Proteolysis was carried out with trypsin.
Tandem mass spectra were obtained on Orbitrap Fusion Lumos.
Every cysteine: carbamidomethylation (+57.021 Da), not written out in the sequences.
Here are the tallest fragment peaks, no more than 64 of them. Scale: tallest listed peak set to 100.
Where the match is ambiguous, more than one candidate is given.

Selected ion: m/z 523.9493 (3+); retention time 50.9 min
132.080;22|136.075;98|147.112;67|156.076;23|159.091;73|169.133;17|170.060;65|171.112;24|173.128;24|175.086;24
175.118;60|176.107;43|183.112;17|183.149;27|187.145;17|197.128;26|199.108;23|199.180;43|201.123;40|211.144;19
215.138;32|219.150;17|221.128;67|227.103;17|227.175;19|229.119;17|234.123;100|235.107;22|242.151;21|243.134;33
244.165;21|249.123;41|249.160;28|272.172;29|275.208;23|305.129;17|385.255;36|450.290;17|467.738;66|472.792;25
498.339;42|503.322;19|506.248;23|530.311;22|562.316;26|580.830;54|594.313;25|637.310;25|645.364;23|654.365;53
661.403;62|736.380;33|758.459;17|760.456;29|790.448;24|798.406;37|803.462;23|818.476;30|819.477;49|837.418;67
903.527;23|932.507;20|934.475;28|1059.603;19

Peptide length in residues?
The peptide is 12 residues long.

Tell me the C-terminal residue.
Residue: arginine (R).

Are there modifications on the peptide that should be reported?
Yes. Present: oxidation on M5.

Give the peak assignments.
175.118 -> y1+; 272.172 -> y2+; 385.255 -> y3+; 498.339 -> y4+; 661.403 -> y5+; 790.448 -> y6+; 903.527 -> y7+; 594.313 -> y9++; 562.316 -> y9-CH4SO++; 136.075 -> imm(Y); 159.091 -> imm(W)

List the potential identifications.
WPVHM(ox)LEYILPR, high, 99%

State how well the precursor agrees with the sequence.
Computed m/z 523.9464, giving +5.5 ppm error.